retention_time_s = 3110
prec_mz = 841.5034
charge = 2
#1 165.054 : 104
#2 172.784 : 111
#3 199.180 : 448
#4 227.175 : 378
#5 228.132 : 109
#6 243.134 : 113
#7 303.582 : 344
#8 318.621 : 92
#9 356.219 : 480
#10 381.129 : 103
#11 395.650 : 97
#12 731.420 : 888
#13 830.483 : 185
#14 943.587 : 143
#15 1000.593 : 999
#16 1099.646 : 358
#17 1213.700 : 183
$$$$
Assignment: ILEINVGLVPVGGFVR (99%)
Calculated monoisotopic mass: 1680.9927 Da
Precursor mass error: -0.3 ppm
Bonds covered: 8 of 15
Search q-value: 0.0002
Source protein: Digeranylgeranylglycerophospholipid reductase (PF0097, Q8U4J0)
Organism: Pyrococcus furiosus
Precursor neutral mass: 1680.992 Da
Order taken from the database: P10-R16
Assigned peaks:
y10: 1000.593
y7: 731.420
b3: 356.219
a2: 199.180
b2: 227.175
y11: 1099.646
y8: 830.483
y12: 1213.700
y9: 943.587
internal LE: 243.134
internal IN: 228.132

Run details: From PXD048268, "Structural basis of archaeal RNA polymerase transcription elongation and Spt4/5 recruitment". Biological source: Pyrococcus furiosus. His-tag pulldown on MagneHis beads from lysed cells, acetone precipitation, SDS-PAGE with 23 gel slices, in-gel trypsin digestion, C18 nanoLC, Q Exactive HF DDA Top30; Mascot-merged results per lane. The digesting enzyme was trypsin. Instrument for these spectra: Q Exactive HF.